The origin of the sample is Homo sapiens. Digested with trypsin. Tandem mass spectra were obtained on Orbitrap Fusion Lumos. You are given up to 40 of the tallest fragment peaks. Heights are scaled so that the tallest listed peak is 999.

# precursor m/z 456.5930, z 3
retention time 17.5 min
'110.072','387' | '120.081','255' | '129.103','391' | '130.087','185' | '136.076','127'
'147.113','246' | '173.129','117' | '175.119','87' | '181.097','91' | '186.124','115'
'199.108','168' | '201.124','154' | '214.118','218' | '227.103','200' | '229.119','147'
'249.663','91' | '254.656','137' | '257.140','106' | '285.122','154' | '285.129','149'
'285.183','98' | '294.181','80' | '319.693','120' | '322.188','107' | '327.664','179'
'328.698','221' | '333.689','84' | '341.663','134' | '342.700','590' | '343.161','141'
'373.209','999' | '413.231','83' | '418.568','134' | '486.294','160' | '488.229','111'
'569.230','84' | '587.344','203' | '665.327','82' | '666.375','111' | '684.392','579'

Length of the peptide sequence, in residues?
Its length is 12 residues.

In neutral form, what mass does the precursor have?
Evaluating 3 × (m/z − 1.00728) gives 1366.757 Da.

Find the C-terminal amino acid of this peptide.
Lysine, symbol K.

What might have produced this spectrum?
HFKLSAPTIPEK [0.99]

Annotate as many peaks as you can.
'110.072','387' immonium H | '120.081','255' immonium F | '129.103','391' y1-H2O | '130.087','185' y1-NH3 | '136.076','127' ?
'147.113','246' y1 | '173.129','117' int. LS-CO | '175.119','87' ? | '181.097','91' int. PT-H2O | '186.124','115' ?
'199.108','168' int. PT | '201.124','154' int. LS | '214.118','218' ? | '227.103','200' int. PE | '229.119','147' ?
'249.663','91' ? | '254.656','137' b4-H2O^2+ | '257.140','106' a2 | '285.122','154' ? | '285.129','149' ?
'285.183','98' ? | '294.181','80' ? | '319.693','120' ? | '322.188','107' ? | '327.664','179' ?
'328.698','221' ? | '333.689','84' b6-H2O^2+ | '341.663','134' ? | '342.700','590' b6^2+ | '343.161','141' ?
'373.209','999' y3 | '413.231','83' b3 | '418.568','134' ? | '486.294','160' y4 | '488.229','111' ?
'569.230','84' ? | '587.344','203' y5 | '665.327','82' ? | '666.375','111' b6-H2O | '684.392','579' b6

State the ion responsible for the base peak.
m/z 373.209: y3, the last 3 residues (PEK), charge 1+.

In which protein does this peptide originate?
Spermatogenesis-associated protein 32 (SPATA32, Q96LK8), residues 373 to 384.